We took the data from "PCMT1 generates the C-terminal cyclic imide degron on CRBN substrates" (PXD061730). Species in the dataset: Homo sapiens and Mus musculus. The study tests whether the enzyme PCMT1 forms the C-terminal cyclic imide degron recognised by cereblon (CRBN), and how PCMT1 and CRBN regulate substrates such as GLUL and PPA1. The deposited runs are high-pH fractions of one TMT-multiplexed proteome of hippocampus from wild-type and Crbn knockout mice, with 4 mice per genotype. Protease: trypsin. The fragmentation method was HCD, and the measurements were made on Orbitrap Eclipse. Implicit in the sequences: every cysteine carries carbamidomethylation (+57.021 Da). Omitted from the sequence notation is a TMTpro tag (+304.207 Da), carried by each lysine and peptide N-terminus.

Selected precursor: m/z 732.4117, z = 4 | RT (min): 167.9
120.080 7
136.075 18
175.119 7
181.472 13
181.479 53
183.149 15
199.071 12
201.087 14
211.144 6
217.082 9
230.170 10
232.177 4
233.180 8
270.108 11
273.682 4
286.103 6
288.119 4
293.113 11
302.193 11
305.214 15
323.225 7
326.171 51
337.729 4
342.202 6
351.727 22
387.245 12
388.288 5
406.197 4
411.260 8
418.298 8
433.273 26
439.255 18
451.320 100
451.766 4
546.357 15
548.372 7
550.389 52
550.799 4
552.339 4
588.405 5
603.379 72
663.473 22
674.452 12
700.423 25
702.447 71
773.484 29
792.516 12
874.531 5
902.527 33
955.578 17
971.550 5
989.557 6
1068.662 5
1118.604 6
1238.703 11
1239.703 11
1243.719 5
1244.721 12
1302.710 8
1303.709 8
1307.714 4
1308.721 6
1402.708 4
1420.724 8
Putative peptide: QLGVAESESSGAPIDLLYELVK [0.99]
Modifications: only the fixed ones | Elemental formula: C119[13C]14H218N26[15N]4O42 | Monoisotopic mass: 2925.6196 Da | Share of listed intensity explained: 70% | Bond coverage: 15 of 21 | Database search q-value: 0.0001
Identified fragments:
120.080 7 ?
136.075 18 imm(Y)
175.119 7 ?
181.472 13 ?
181.479 53 ?
183.149 15 int PI-CO
199.071 12 int ES-H2O
201.087 14 int AE
211.144 6 int PI
217.082 9 int ES
230.170 10 ?
232.177 4 ?
233.180 8 ?
270.108 11 int AES-H2O
273.682 4 ?
286.103 6 ?
288.119 4 int AES
293.113 11 int YE
302.193 11 ?
305.214 15 cleaved tag
323.225 7 ?
326.171 51 int PID
337.729 4 ?
342.202 6 int IDL
351.727 22 ?
387.245 12 ?
388.288 5 ?
406.197 4 int LYE
411.260 8 ?
418.298 8 ?
433.273 26 b1
439.255 18 int PIDL
451.320 100 y1
451.766 4 ?
546.357 15 b2
548.372 7 ?
550.389 52 y2
550.799 4 ?
552.339 4 int PIDLL
588.405 5 ?
603.379 72 b3
663.473 22 y3
674.452 12 a4
700.423 25 ?
702.447 71 b4
773.484 29 b5
792.516 12 y4
874.531 5 a6
902.527 33 b6
955.578 17 y5
971.550 5 b7-H2O
989.557 6 b7
1068.662 5 y6
1118.604 6 b8
1238.703 11 ?
1239.703 11 ?
1243.719 5 ?
1244.721 12 ?
1302.710 8 ?
1303.709 8 ?
1307.714 4 ?
1308.721 6 ?
1402.708 4 b12-H2O
1420.724 8 b12